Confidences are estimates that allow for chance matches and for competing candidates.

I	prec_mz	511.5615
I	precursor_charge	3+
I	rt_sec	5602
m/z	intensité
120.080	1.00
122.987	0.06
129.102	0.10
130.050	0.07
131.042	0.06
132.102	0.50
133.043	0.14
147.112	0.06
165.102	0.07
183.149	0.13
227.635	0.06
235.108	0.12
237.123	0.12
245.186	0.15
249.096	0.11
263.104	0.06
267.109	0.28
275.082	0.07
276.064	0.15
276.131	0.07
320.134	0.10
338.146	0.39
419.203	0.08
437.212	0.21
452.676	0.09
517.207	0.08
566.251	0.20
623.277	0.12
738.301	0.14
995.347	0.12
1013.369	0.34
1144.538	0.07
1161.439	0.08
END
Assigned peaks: 132.102 (y_1), 245.186 (y_2), 267.109 (b_2), 338.146 (b_3), 437.212 (b_4), 566.251 (b_5), 623.277 (b_6), 738.301 (b_7), 1013.369 (b_9), 249.096 (b_2-18), 320.134 (b_3-18), 419.203 (b_4-18), 995.347 (b_9-18), 235.108 (internal DF-28), 263.104 (internal DF), 276.064 (internal DC(+57.02)), 276.131 (internal FQ), 120.080 (imm. F), 133.043 (imm. C(cam))
Top candidate: EHAVEGDC(+57.02)DFQLL (confidence 0.99)
Theoretical neutral mass: 1531.6613 Da
Mass error: +0.9 ppm
From protein: Alpha-2-HS-glycoprotein (AHSG, P02765)
Species: Homo sapiens
Observed mass: 1531.663 Da
Order not fixed by the main ion series: E1-H2, C8-D9, F10-Q11

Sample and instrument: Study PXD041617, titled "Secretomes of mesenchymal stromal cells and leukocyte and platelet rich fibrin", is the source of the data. The sample originates from Homo sapiens. Experimental condition: material: L-PRF conditioned medium; extract: conditioned medium, 3 kDa ultrafiltration. Enzyme used for proteolysis: trypsin. The spectra come from LTQ Orbitrap Elite, and fragmentation was by HCD.